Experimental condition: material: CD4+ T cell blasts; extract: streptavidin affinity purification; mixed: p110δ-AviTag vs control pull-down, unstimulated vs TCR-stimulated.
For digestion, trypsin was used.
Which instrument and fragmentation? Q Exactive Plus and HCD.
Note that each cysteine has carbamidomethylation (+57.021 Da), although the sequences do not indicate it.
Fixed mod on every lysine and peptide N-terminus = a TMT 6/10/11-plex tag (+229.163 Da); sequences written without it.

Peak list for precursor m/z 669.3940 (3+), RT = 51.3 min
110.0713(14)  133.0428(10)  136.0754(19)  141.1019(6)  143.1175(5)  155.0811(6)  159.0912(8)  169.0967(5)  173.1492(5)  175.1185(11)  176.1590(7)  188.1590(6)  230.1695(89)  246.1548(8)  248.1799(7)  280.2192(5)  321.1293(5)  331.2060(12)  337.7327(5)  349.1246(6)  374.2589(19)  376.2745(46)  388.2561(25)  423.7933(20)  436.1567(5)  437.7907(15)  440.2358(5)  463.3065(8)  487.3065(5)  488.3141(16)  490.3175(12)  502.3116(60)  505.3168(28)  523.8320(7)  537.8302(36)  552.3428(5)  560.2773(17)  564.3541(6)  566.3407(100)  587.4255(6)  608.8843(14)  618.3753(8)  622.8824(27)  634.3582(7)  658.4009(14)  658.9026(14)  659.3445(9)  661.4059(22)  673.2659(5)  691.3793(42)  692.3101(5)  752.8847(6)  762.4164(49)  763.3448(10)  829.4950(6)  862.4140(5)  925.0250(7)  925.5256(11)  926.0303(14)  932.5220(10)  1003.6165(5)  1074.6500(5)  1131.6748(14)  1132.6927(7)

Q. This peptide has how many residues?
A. Residue count: 13.

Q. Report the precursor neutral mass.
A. Using (m/z − 1.00728) × 3, the mass is 2005.160 Da.

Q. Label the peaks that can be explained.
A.
230.1695,cleaved tag
337.7327,b(2)^2+
376.2745,y(1)
388.2561,b(3)^2+
437.7907,b(4)^2+
487.3065,y(2)-H2O
502.3116,b(5)^2+
505.3168,y(2)
537.8302,b(6)^2+
566.3407,b(7)^2+
587.4255,b(1)
622.8824,b(8)^2+
634.3582,y(3)
658.4009,b(9)^2+
658.9026,b(9)^2+ iso1
691.3793,y(4)
762.4164,y(5)
932.5220,y(7)
1003.6165,b(5)
1074.6500,b(6)
1131.6748,b(7)

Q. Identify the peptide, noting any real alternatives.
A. KSTVEAGIAGEEK, confident

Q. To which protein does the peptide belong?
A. Zinc finger and BTB domain-containing protein 1 (Zbtb1, Q91VL9), residues 304 to 316.

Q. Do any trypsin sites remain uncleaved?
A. 1; cleavage was missed after K1.